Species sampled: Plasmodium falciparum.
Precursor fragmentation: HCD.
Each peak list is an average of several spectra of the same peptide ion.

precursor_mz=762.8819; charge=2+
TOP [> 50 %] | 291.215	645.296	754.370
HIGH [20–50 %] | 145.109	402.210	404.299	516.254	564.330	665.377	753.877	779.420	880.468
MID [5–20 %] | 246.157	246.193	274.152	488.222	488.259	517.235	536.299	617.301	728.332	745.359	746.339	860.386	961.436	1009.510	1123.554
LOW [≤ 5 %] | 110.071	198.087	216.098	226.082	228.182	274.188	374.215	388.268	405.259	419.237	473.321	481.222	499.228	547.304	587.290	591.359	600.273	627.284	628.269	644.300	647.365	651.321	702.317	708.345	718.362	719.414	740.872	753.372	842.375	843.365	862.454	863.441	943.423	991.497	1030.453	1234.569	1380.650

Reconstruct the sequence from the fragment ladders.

Converting the precursor at m/z 762.8819 (2+) to neutral mass gives 1523.749 Da.

y series (read from the C-terminus; start 19.018, water plus a proton):
y1 291.215: +272.197 = K(+144.10)
y2 404.299: +113.084 = L/I
y? 564.330: +160.031 = a gap (could be C + G, in either order)
y? 665.377: +101.047 = T
y? 779.420: +114.043 = N
y? 880.468: +101.048 = T
y? 1009.510: +129.042 = E
y? 1123.554: +114.044 = N
Going from the last y ion to the whole peptide (MH+): 401.20 = a gap (could be A + W, or E + Q, after taking off the terminal +144.10, in either order)

b series | from N-terminus | start H+ (1.007):
b1 274.152: +273.145 = E with the terminal +144.10
b2 402.210: +128.058 = Q
b3 516.254: +114.044 = N
b4 645.296: +129.042 = E
b5 746.339: +101.043 = T
b6 860.386: +114.047 = N
b7 961.436: +101.050 = T
Delta (MH+ - H2O - last b): 545.31 = residues left unassigned

These singly charged ions give only part of the sequence: [iTRAQ4plex]-EQNETNT(160.031 Da)LK[iTRAQ4plex]. L stands for leucine or isoleucine, which have the same mass.

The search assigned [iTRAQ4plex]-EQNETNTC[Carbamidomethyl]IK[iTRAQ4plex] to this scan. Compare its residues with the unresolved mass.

The gap of 160.031 is C[Carbamidomethyl], calculated 160.031.
Peptide mass: 1523.749 Da (calculated).

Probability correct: 99%
Peak annotations:
m/z 291.215: y1
m/z 404.299: y2
m/z 564.330: y3
m/z 665.377: y4
m/z 779.420: y5
m/z 880.468: y6
m/z 1009.510: y7
m/z 1123.554: y8
m/z 274.152: b1
m/z 402.210: b2
m/z 516.254: b3
m/z 645.296: b4
m/z 746.339: b5
m/z 860.386: b6
m/z 961.436: b7
m/z 274.188: y1-NH3
m/z 547.304: y3-NH3
m/z 647.365: y4-H2O
m/z 862.454: y6-H2O
m/z 863.441: y6-NH3
m/z 991.497: y7-H2O
m/z 617.301: y9-H2O++
m/z 499.228: b3-NH3
m/z 627.284: b4-H2O
m/z 628.269: b4-NH3
m/z 728.332: b5-H2O
m/z 842.375: b6-H2O
m/z 843.365: b6-NH3
m/z 943.423: b7-H2O
m/z 246.157: a1
m/z 374.215: a2
m/z 488.259: a3
m/z 753.877: prec-H2O++
m/z 754.370: prec-NH3++
m/z 198.087: int. TN-H2O
m/z 216.098: int. TN
m/z 145.109: tag ion